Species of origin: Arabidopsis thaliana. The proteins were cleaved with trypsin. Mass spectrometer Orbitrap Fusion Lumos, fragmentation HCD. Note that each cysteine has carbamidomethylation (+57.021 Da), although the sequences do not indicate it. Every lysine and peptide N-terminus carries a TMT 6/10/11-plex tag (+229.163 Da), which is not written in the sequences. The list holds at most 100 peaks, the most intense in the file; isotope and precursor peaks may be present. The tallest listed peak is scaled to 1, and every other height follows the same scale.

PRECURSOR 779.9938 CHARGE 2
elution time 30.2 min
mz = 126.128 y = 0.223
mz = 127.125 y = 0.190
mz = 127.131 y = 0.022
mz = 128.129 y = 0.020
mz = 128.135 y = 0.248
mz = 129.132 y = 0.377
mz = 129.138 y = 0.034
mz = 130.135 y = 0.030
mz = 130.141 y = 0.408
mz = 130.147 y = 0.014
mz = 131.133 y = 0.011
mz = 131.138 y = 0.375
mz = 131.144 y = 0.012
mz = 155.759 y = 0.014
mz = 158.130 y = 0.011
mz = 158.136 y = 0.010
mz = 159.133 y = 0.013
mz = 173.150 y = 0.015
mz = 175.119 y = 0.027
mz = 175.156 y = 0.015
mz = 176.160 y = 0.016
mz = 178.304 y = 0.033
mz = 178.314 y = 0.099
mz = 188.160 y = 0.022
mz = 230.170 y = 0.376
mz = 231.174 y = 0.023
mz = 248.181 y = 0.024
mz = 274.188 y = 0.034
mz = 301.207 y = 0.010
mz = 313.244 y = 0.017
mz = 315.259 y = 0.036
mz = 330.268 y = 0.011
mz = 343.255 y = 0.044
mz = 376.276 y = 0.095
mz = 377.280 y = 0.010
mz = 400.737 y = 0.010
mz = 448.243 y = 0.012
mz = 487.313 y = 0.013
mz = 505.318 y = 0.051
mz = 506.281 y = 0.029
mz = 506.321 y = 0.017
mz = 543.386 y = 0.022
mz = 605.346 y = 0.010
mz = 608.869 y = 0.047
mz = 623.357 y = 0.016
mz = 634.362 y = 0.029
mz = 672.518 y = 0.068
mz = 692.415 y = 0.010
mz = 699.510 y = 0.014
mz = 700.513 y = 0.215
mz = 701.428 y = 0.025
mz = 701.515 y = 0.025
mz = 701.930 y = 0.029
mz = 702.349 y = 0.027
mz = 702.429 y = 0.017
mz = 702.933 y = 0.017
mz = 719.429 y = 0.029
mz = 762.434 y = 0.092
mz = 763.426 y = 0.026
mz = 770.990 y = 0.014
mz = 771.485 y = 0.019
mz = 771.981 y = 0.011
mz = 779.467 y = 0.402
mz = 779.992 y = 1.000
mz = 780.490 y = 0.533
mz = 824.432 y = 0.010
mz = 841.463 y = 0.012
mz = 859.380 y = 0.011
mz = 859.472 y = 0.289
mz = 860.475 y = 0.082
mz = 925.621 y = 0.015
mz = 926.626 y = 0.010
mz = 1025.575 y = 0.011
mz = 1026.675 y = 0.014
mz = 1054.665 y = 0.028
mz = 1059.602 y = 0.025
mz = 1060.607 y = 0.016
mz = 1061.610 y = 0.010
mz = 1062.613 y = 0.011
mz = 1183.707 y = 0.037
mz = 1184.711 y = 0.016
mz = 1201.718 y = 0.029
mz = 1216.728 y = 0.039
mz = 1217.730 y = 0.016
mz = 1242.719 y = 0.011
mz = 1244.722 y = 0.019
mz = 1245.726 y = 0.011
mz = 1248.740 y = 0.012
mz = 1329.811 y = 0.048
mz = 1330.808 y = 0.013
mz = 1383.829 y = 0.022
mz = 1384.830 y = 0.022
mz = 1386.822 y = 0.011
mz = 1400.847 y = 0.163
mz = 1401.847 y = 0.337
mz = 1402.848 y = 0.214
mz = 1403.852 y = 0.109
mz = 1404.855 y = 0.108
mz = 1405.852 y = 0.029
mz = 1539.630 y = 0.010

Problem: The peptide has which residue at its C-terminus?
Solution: Lysine (K).

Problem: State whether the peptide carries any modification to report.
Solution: The answer is no.

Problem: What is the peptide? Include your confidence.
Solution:
#1 LKPQEEK [0.99]

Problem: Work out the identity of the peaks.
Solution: 126.128 = tag reporter, 127.125 = tag reporter, 127.131 = tag reporter, 128.129 = tag reporter, 128.135 = tag reporter, 129.132 = tag reporter, 129.138 = tag reporter, 130.135 = tag reporter, 130.141 = tag reporter, 130.147 = tag reporter, 131.133 = tag reporter, 131.138 = tag reporter, 131.144 = tag reporter, 230.170 = cleaved tag, 231.174 = cleaved tag isotope, 315.259 = a_1+, 343.255 = b_1+, 376.276 = y_1+, 377.280 = y_1+ isotope, 487.313 = y_2-H2O+, 505.318 = y_2+, 506.321 = y_2+ isotope, 608.869 = y_6++, 634.362 = y_3+, 672.518 = a_2+, 700.513 = b_2+, 701.515 = b_2+ isotope, 770.990 = p-H2O++, 771.485 = p-NH3++, 771.981 = p-NH3++ isotope, 779.992 = p++, 780.490 = p++ isotope, 841.463 = y_5-H2O+, 859.472 = y_5+, 860.475 = y_5+ isotope, 925.621 = b_4+, 926.626 = b_4+ isotope, 1026.675 = a_5+, 1054.665 = b_5+, 1183.707 = b_6+, 1184.711 = b_6+ isotope, 1216.728 = y_6+, 1217.730 = y_6+ isotope

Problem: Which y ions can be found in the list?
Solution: y1, y2, y3, y5 and y6.

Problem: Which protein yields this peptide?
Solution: 26S proteasome regulatory subunit 4 homolog A (RPT2A, Q9SZD4), residues 88 to 94 (not unique: other genes encoding it, 3).